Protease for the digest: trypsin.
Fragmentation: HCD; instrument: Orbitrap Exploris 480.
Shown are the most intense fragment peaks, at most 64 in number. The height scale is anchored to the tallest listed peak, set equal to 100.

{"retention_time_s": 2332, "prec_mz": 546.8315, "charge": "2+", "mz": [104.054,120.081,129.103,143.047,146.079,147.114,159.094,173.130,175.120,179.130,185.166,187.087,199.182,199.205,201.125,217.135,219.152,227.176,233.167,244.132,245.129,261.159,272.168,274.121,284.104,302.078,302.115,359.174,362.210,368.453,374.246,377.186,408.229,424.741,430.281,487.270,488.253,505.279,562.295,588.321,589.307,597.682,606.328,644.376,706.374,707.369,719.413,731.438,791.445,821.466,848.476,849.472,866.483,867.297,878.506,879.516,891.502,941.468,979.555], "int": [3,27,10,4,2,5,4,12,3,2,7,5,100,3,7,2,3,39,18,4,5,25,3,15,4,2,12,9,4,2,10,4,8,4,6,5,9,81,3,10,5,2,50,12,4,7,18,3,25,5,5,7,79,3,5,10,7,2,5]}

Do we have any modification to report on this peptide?
None.

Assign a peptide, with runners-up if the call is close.
LIFLTPFNK (prob. 0.99)

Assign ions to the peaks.
F immonium = 120.081 | y1-18 = 129.103 | y1 = 147.114 | a2 = 199.182 | int(PF-28) = 217.135 | b2 = 227.176 | y2-17 = 244.132 | int(PF) = 245.129 | y2 = 261.159 | int(PFN) = 359.174 | int(FLT) = 362.210 | b3 = 374.246 | y3 = 408.229 | y7-18^2+ = 424.741 | y4-18 = 487.270 | y4-17 = 488.253 | y4 = 505.279 | y5-18 = 588.321 | y5-17 = 589.307 | y5 = 606.328 | y6 = 719.413 | y7-18 = 848.476 | y7 = 866.483

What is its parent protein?
Radical SAM protein (C3Y92_18835, A0A4P6HPF7, Solidesulfovibrio carbinolicus), residues 319 to 327.